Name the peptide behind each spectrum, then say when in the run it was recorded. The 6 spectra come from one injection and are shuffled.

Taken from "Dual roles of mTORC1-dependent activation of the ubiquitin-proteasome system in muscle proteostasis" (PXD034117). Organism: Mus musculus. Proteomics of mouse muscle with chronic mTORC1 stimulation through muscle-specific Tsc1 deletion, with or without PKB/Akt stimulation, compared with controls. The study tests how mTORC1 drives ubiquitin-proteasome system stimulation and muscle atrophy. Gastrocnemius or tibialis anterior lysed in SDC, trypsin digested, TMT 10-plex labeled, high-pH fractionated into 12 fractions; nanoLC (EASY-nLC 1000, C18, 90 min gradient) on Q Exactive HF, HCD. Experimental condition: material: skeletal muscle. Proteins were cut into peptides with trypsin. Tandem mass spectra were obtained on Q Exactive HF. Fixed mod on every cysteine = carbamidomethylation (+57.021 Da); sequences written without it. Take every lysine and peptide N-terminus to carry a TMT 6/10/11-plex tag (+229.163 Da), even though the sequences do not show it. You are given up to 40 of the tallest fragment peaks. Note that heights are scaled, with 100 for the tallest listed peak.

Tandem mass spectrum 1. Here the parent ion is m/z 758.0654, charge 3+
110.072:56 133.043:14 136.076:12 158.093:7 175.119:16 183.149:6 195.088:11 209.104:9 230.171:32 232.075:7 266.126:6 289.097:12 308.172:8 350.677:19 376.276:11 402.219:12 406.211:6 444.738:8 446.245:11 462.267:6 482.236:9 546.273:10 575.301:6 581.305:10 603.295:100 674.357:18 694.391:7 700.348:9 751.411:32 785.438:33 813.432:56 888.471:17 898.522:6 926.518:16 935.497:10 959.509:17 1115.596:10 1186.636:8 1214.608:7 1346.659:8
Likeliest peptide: GDSGGPLLCAGVAHGIVSYGR
Posterior probability: 0.99
Peak labels: 175.119 [y1]; 482.236 [y4]; 581.305 [y5]; 694.391 [y6]; 751.411 [y7]; 888.471 [y8]; 444.738 [y8^2]; 959.509 [y9]; 1115.596 [y11]; 1186.636 [y12]; 1346.659 [y13]; 402.219 [b2]; 546.273 [b4]; 603.295 [b5]; 700.348 [b6]; 813.432 [b7]; 926.518 [b8]; 1214.608 [b11]; 158.093 [y1-NH3]; 575.301 [a5]; 785.438 [a7]; 898.522 [a8]; 195.088 [int. HG]; 209.104 [int. AH]; 232.075 [int. CA]; 266.126 [int. AHG]; 289.097 [int. CAG]; 308.172 [int. VAH]; 110.072 [H immonium]; 133.043 [C(cam) immonium]; 136.076 [Y immonium]; 230.171 [tag ion]
Eluted at 57.0 min

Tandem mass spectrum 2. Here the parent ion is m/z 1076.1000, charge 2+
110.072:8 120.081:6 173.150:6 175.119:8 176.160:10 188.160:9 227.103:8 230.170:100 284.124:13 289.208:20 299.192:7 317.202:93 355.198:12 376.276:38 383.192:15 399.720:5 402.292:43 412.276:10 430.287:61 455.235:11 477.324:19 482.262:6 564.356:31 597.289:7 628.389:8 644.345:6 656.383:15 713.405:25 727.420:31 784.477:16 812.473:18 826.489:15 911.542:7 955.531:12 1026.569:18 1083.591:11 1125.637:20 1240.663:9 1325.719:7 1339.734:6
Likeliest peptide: SLPEGVVDGIEVYSTK
Posterior probability: 0.99
Peak labels: 376.276 [y1]; 477.324 [y2]; 564.356 [y3]; 727.420 [y4]; 826.489 [y5]; 955.531 [y6]; 1125.637 [y8]; 1240.663 [y9]; 1339.734 [y10]; 317.202 [b1]; 430.287 [b2]; 656.383 [b4]; 713.405 [b5]; 812.473 [b6]; 911.542 [b7]; 1026.569 [b8]; 1083.591 [b9]; 1325.719 [b11]; 412.276 [b2-H2O]; 289.208 [a1]; 402.292 [a2]; 628.389 [a4]; 784.477 [a6]; 227.103 [int. PE]; 284.124 [int. PEG]; 383.192 [int. PEGV]; 482.262 [int. PEGVV]; 597.289 [int. PEGVVD]; 230.170 [tag ion]
Eluted at 76.4 min

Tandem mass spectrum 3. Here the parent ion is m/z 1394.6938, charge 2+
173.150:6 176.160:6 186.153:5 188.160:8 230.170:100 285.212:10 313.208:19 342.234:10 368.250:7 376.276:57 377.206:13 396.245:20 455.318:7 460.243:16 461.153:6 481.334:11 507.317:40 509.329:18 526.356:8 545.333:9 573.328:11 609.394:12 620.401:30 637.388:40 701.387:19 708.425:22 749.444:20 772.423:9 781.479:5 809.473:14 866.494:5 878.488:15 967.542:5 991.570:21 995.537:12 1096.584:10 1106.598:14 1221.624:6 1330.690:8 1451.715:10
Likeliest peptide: M(ox)M(ox)LQATGETITEDDIEELMK
Posterior probability: 0.99
Peak labels: 376.276 [y1]; 507.317 [y2]; 620.401 [y3]; 749.444 [y4]; 878.488 [y5]; 991.570 [y6]; 1106.598 [y7]; 1221.624 [y8]; 1451.715 [y10]; 377.206 [b1]; 460.243 [b2-CH4SO]; 573.328 [b3-CH4SO]; 701.387 [b4-CH4SO]; 772.423 [b5-CH4SO]; 461.153 [int. TEDD]; 230.170 [tag ion]
Eluted at 81.2 min

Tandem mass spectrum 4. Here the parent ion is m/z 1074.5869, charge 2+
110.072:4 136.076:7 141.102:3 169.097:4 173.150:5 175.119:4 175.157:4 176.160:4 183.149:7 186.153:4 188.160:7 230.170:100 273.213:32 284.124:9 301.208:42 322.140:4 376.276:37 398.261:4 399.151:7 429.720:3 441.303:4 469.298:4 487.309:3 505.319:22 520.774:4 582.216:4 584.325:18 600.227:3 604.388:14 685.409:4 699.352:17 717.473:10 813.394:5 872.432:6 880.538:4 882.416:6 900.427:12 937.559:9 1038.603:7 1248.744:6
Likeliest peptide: APADDGGSPITGYLVEK
Posterior probability: 0.99
Peak labels: 376.276 [y1]; 505.319 [y2]; 604.388 [y3]; 717.473 [y4]; 880.538 [y5]; 937.559 [y6]; 1038.603 [y7]; 1248.744 [y9]; 301.208 [b1]; 398.261 [b2]; 469.298 [b3]; 584.325 [b4]; 699.352 [b5]; 813.394 [b7]; 900.427 [b8]; 487.309 [y2-H2O]; 882.416 [b8-H2O]; 273.213 [a1]; 441.303 [a3]; 872.432 [a8]; 141.102 [int. PA-CO]; 169.097 [int. PA]; 284.124 [int. PAD]; 322.140 [int. TGY]; 399.151 [int. PADD]; 136.076 [Y immonium]; 230.170 [tag ion]
Eluted at 65.9 min

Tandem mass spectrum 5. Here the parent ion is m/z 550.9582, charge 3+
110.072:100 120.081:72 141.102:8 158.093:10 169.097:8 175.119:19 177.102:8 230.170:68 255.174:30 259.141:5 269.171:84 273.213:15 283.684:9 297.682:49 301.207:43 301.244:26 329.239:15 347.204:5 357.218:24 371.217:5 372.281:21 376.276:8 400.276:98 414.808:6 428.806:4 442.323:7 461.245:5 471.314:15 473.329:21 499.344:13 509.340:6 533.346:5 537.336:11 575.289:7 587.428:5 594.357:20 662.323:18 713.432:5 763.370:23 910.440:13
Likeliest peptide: AVHGFFTSNNATR
Posterior probability: 0.99
Peak labels: 175.119 [y1]; 347.204 [y3]; 461.245 [y4]; 575.289 [y5]; 662.323 [y6]; 763.370 [y7]; 910.440 [y8]; 301.207 [b1]; 400.276 [b2]; 537.336 [b3]; 269.171 [b3^2]; 594.357 [b4]; 297.682 [b4^2]; 371.217 [b5^2]; 158.093 [y1-NH3]; 259.141 [y2-NH3]; 273.213 [a1]; 372.281 [a2]; 509.340 [a3]; 110.072 [H immonium]; 120.081 [F immonium]; 230.170 [tag ion]
Eluted at 34.4 min

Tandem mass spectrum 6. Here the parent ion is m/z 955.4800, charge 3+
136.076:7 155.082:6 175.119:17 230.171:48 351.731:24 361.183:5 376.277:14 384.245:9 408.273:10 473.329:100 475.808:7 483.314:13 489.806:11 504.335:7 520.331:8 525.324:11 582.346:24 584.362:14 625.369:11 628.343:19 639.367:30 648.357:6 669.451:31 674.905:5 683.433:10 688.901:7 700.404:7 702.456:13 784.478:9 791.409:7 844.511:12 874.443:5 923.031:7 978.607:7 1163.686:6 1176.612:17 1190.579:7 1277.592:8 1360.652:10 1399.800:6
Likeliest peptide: KDLYANNVM(ox)SGGTTM(ox)YPGIADR
Posterior probability: 0.90
Peak labels: 175.119 [y1]; 361.183 [y3]; 628.343 [y6]; 791.409 [y7]; 702.456 [b2]; 351.731 [b2^2]; 408.273 [b3^2]; 978.607 [b4]; 489.806 [b4^2]; 525.324 [b5^2]; 1163.686 [b6]; 582.346 [b6^2]; 639.367 [b7^2]; 688.901 [b8^2]; 874.443 [y8-CH4SO]; 1190.579 [y12-CH4SO]; 136.076 [Y immonium]; 230.171 [tag ion]
Eluted at 50.6 min